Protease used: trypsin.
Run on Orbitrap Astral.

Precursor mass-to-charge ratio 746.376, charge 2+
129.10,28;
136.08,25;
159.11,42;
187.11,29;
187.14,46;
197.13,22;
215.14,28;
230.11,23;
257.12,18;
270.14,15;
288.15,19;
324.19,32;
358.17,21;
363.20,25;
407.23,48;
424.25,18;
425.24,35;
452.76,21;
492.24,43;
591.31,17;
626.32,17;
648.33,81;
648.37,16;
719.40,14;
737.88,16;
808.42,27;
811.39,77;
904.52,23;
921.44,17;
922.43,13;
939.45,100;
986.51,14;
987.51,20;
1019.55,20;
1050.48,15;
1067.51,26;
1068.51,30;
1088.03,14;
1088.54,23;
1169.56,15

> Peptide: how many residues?
13 amino acid residues.

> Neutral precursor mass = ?
1490.737 Da, calculated as (m/z − 1.00728) × 2.

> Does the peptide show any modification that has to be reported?
Affirmative: cyclisation to pyroglutamate on the N-terminus.

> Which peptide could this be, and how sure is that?
[Gln->pyro-Glu]-QVLTQQYGVESTR (confidence 0.99)

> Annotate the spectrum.
136.08 = immonium Y, 187.14 = int. LT-CO, 197.13 = int. LT-H2O, 215.14 = int. LT, 230.11 = int. TQ, 257.12 = int. QQ, 324.19 = b3, 358.17 = int. TQQ, 363.20 = y3, 407.23 = b4-H2O, 425.24 = b4, 492.24 = y4, 591.31 = y5, 648.33 = y6, 811.39 = y7, 921.44 = y8-H2O, 922.43 = y8-NH3, 939.45 = y8, 1050.48 = y9-NH3, 1067.51 = y9, 1068.51 = y9 M+1

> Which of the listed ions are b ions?
b3 and b4.

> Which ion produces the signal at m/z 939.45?
Peak at m/z 939.45, assigned y8: the last 8 residues (QYGVESTR), charge 1+.